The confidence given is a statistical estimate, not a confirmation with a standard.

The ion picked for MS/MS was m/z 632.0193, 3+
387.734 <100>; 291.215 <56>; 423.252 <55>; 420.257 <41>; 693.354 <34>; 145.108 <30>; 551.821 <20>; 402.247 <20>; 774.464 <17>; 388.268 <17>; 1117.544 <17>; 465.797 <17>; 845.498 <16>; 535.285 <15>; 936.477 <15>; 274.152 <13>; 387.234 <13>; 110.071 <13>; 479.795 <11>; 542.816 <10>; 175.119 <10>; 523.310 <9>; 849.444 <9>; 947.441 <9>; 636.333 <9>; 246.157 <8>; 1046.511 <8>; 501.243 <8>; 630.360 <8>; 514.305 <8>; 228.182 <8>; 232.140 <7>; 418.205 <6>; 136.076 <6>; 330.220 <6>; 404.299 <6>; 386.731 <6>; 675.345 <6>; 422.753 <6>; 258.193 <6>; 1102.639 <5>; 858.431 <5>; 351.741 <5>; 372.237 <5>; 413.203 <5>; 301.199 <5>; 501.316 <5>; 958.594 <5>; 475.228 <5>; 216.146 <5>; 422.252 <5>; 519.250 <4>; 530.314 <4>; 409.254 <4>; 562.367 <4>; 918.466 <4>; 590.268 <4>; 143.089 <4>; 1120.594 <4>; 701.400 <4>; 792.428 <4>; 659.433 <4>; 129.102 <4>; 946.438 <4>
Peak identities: 291.22 is y1, 420.26 is y2, 535.29 is y3, 636.33 is y4, 693.35 is y5, 792.43 is y6, 849.44 is y7, 936.48 is y8, 1120.59 is y10, 274.15 is b1, 387.23 is b2, 659.43 is b3, 330.22 is b3++, 774.46 is b4, 387.73 is b4++, 845.50 is b5, 423.25 is b5++, 479.80 is b6++, 523.31 is b7++, 1102.64 is b8, 551.82 is b8++, 402.25 is y2-H2O, 675.35 is y5-H2O, 918.47 is y8-H2O, 514.31 is b7-H2O++, 542.82 is b8-H2O++, 246.16 is a1, 501.32 is IK[iTRAQ4plex]D internal, 145.11 is cleaved tag
ID: [iTRAQ4plex]-EIK[iTRAQ4plex]DAISGVGTDEK[iTRAQ4plex]
Assignment confidence: 99%
Lower-ranked matches: none
PTMs: an iTRAQ 4-plex tag on the N-terminus, an iTRAQ 4-plex tag on K3 and an iTRAQ 4-plex tag on K14; Chemical formula: C73[13C]9H140N19[15N]3O28; Error: -3.1 ppm; Intensity explained: 70%; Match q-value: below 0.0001; Order taken from the database: none

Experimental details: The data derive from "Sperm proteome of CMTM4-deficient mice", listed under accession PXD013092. The sample derives from Mus musculus. The sample: material: sperm; itraq mix: Cmtm4 knockout and wild type. The protease here was trypsin. Instrument: Q Exactive.